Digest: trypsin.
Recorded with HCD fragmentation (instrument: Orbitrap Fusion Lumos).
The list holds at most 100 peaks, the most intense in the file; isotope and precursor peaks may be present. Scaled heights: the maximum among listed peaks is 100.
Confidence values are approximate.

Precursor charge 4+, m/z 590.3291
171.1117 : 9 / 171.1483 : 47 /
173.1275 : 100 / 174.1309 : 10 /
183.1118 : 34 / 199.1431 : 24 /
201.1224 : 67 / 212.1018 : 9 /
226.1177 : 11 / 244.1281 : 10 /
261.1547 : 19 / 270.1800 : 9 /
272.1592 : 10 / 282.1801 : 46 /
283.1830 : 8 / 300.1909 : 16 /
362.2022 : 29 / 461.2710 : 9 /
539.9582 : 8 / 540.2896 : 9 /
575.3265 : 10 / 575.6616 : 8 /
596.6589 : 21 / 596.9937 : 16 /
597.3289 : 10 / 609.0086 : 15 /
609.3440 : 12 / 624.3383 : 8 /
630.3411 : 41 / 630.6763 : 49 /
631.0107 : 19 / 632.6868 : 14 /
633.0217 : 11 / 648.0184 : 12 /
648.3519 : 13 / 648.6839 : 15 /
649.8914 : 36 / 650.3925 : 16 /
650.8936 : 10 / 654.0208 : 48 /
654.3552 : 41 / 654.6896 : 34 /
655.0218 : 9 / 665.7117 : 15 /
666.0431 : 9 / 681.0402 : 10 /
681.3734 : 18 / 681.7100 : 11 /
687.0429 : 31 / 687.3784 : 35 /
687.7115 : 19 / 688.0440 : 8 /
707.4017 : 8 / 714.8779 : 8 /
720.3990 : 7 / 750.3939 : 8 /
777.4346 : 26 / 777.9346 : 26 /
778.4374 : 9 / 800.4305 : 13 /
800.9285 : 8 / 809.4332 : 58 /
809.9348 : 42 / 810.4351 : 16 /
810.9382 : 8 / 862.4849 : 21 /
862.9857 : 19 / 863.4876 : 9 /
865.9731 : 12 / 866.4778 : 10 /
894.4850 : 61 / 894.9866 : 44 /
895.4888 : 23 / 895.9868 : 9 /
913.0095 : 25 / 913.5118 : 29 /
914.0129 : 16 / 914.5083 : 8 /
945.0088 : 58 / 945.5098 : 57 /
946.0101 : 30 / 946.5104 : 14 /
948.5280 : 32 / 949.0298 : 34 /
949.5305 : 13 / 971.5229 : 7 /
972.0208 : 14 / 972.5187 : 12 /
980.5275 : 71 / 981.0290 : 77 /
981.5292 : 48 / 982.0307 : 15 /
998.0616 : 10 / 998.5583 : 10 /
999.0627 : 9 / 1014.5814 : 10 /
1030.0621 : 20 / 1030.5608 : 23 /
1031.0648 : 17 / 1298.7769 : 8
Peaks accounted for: int VA at 171.1117, int VV-CO at 171.1483, a2 at 173.1275, a2+i at 174.1309, b2-H2O at 183.1118, int VV at 199.1431, b2 at 201.1224, y2-NH3 at 244.1281, y2 at 261.1547, int VVA at 270.1800, int VAT at 272.1592, b3-H2O at 282.1801, b3-H2O+i at 283.1830, b3 at 300.1909, y3 at 362.2022, y4 at 461.2710, y14(3+) at 539.9582, y14(3+)+i at 540.2896, y16(3+) at 596.6589, y16(3+)+i at 596.9937, y16(3+)+2i at 597.3289, y17(3+) at 630.3411, y17(3+)+i at 630.6763, y17(3+)+2i at 631.0107, y11(2+) at 649.8914, y11(2+)+i at 650.3925, y11(2+)+2i at 650.8936, y18(3+) at 654.0208, y18(3+)+i at 654.3552, y18(3+)+2i at 654.6896, y18(3+)+3i at 655.0218, y19(3+) at 687.0429, y19(3+)+i at 687.3784, y19(3+)+2i at 687.7115, y19(3+)+3i at 688.0440, y12(2+) at 707.4017, y14-CH4SO(2+) at 777.4346, y14-CH4SO(2+)+i at 777.9346, y14-CH4SO(2+)+2i at 778.4374, y14-H2O(2+) at 800.4305, y14-H2O(2+)+i at 800.9285, y14(2+) at 809.4332, y14(2+)+i at 809.9348, y14(2+)+2i at 810.4351, y14(2+)+3i at 810.9382, y16-CH4SO(2+) at 862.4849, y16-CH4SO(2+)+i at 862.9857, y16-CH4SO(2+)+2i at 863.4876, y15(2+) at 865.9731, y15(2+)+i at 866.4778, y16(2+) at 894.4850, y16(2+)+i at 894.9866, y16(2+)+2i at 895.4888, y16(2+)+3i at 895.9868, y17-CH4SO(2+) at 913.0095, y17-CH4SO(2+)+i at 913.5118, y17-CH4SO(2+)+2i at 914.0129, y17-CH4SO(2+)+3i at 914.5083, y17(2+) at 945.0088, y17(2+)+i at 945.5098, y17(2+)+2i at 946.0101, y17(2+)+3i at 946.5104, y18-CH4SO(2+) at 948.5280, y18-CH4SO(2+)+i at 949.0298, y18-CH4SO(2+)+2i at 949.5305, y18-H2O(2+) at 971.5229, y18-NH3(2+) at 972.0208, y18-NH3(2+)+i at 972.5187, y18(2+) at 980.5275, y18(2+)+i at 981.0290, y18(2+)+2i at 981.5292, y18(2+)+3i at 982.0307, y19-CH4SO(2+) at 998.0616, y19-CH4SO(2+)+i at 998.5583, y19-CH4SO(2+)+2i at 999.0627, y9 at 1014.5814, y19(2+) at 1030.0621, y19(2+)+i at 1030.5608, y19(2+)+2i at 1031.0648, y11 at 1298.7769
Call: VTVVATGIGM[Oxidation]DKRPEITLVTNK - 0.99
Elemental formula: C102H180N28O33S
Monoisotopic mass: 2357.2988 Da
Mass error: -4.9 ppm
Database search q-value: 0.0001
Residues whose order the peaks leave open: V1-T2, G9-M10, K12-R13, P14-L18, N21-K22